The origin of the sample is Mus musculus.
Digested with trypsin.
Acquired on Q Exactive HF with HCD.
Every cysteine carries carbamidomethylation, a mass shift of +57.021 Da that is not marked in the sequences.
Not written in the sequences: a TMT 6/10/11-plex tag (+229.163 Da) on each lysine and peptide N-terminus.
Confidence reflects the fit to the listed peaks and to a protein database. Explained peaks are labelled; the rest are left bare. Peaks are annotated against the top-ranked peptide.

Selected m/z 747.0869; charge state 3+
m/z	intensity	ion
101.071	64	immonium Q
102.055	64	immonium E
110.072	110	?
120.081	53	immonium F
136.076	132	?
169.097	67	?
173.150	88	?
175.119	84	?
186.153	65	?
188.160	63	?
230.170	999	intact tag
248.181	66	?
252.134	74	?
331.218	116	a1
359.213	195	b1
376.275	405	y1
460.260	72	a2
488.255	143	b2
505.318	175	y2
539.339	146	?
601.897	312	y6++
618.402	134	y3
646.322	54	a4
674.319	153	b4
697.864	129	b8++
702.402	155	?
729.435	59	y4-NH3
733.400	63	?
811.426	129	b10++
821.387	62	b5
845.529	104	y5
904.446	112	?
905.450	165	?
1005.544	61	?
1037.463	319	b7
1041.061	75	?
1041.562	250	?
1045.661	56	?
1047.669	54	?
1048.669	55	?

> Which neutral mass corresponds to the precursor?
The expression (m/z − 1.00728) × 3 evaluates to 2238.239 Da.

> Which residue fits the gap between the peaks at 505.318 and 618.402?
The peaks are 113.084 apart, matching leucine or isoleucine (L/I) with residue mass 113.084.

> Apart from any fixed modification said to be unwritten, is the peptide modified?
Nope.

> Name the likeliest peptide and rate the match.
#1 EEGEFTDKVQIEK [99%]

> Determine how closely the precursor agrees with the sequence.
Calculated m/z 747.0857 implies an error of +1.6 ppm.

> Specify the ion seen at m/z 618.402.
The annotation at m/z 618.402 is y3, which stands for the last 3 residues (IEK), charge 1+.